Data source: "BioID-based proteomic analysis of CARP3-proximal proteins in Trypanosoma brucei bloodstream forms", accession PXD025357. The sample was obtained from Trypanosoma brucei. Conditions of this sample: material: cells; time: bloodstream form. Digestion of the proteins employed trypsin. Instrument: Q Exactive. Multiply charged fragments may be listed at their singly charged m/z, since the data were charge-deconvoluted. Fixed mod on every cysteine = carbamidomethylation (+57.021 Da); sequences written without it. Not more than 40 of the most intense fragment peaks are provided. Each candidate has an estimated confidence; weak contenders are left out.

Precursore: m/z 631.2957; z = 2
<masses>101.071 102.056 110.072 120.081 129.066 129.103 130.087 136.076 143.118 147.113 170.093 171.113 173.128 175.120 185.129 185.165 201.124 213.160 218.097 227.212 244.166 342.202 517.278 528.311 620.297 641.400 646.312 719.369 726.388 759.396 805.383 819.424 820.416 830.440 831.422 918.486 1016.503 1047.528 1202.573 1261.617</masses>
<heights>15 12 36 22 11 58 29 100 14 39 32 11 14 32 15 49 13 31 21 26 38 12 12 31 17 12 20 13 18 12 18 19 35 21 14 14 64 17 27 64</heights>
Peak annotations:
| m/z | ion |
|---|---|
| 175.120 | y1 +R |
| 517.278 | y4 +NVE |
| 646.312 | y5 +E |
| 759.396 | y6 +I |
| 830.440 | y7 +A |
| 1016.503 | y9 +GE |
| 218.097 | a2 |
| 102.056 | immonium E |
Top hit: NMGEAIENVER (very strong, 99%)
Modifications: none
Molecular formula: C50H84N16O20S
Monoisotopic mass: 1260.5769 Da
Mass error: -0.0 ppm
Share of listed intensity explained: 18%
Bonds covered: 6 of 10
Species: Trypanosoma brucei
Precursor neutral mass: 1260.577 Da